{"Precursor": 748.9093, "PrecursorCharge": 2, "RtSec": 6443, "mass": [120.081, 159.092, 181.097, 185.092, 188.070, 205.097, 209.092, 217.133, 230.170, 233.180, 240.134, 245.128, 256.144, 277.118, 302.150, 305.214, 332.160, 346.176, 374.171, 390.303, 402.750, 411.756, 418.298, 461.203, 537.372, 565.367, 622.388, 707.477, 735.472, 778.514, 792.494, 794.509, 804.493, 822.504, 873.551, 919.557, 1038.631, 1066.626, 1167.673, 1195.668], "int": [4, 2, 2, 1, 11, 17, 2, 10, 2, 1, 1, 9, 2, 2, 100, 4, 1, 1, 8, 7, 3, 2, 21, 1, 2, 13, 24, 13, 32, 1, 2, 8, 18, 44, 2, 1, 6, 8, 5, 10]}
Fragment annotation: 205.097 y1 | 302.150 y2 | 418.298 b1 | 565.367 b2 | 622.388 b3 | 735.472 b4 | 822.504 b5 | 919.557 b6 | 1066.626 b7 | 1195.668 b8 | 804.493 b5-H2O | 390.303 a1 | 537.372 a2 | 707.477 a4 | 794.509 a5 | 1038.631 a7 | 1167.673 a8 | 185.092 int. SP | 217.133 int. PF-CO | 245.128 int. PF | 277.118 int. FE | 332.160 int. SPF | 374.171 int. PFE | 461.203 int. SPFE | 120.081 immonium F | 159.092 immonium W | 305.214 cleaved tag
Best candidate: [TMTpro]-LFGLSPFEPW [near certain]
Modifications: a TMTpro tag on the N-terminus
Calculated monoisotopic mass: 1495.8036 Da
Precursor error: +0.3 ppm
Share of listed intensity explained: 92%
Bond coverage: 9 of 9
Taxon: Rattus norvegicus
Precursor neutral mass: 1495.804 Da
Peptide ends: one end was not made by the enzyme
Order taken from the database: none

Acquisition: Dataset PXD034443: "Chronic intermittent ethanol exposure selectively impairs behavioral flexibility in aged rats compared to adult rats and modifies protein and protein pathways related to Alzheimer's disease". The sample material stems from Rattus norvegicus. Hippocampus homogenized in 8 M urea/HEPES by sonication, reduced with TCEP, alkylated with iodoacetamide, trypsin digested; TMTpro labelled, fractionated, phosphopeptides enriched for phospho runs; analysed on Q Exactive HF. Experimental condition: material: hippocampus; time: aged (70 weeks old at start); tmt mix: ethanol gavage and water gavage rats; fraction: 19. Proteolytic enzyme: trypsin. Spectra were acquired on Q Exactive HF.